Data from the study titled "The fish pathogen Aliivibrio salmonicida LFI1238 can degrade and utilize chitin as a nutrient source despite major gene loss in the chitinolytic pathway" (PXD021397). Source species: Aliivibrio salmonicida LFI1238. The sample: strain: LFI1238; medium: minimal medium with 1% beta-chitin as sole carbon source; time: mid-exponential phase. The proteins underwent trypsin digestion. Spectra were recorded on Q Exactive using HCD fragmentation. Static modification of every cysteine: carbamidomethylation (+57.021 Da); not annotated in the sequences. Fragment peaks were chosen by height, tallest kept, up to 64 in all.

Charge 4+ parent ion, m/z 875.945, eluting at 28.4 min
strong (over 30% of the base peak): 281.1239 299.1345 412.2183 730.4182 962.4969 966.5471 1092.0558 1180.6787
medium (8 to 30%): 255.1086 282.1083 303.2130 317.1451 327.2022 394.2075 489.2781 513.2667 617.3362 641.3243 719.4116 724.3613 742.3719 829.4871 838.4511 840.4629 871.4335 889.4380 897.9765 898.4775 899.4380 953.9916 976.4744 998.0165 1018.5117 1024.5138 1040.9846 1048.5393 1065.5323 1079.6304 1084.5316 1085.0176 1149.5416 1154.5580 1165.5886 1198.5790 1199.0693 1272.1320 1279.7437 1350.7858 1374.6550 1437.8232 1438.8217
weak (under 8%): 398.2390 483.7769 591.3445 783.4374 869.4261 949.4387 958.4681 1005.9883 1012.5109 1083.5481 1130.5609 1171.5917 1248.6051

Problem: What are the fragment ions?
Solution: b3-H2O 299.1345, y2 303.2130, b3 317.1451, PTK internal 327.2022, PTKA internal 398.2390, b4-H2O 412.2183, y8²⁺ 483.7769, y4 489.2781, PTKAD internal 513.2667, y5 617.3362, PTKADQ internal 641.3243, y13²⁺ 719.4116, y6 730.4182, y14²⁺ 783.4374, y7 829.4871, y15²⁺ 840.4629, y16²⁺ 897.9765, y16²⁺ M+1 898.4775, y17-NH3²⁺ 953.9916, y17²⁺ 962.4969, y8 966.5471, y18²⁺ 998.0165, y28³⁺ 1024.5138, y19²⁺ 1048.5393, y9 1079.6304, y20-NH3²⁺ 1083.5481, y20²⁺ 1092.0558, b11-NH3 1154.5580, y21²⁺ 1165.5886, b11 1171.5917, y10 1180.6787, y11 1279.7437, y12 1350.7858, y13 1437.8232, y13 M+1 1438.8217

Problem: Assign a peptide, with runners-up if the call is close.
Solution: NTTIPTKADQTFSTAEDNQSAVTIHVLQGERK 99%

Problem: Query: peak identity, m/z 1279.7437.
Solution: Ion: y11. m/z: 1279.7437. Corresponds to the last 11 residues (VTIHVLQGERK), charge 1+.

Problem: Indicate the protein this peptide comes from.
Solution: Chaperone protein DnaK (dnaK, B6EKA1), residues 414 to 445.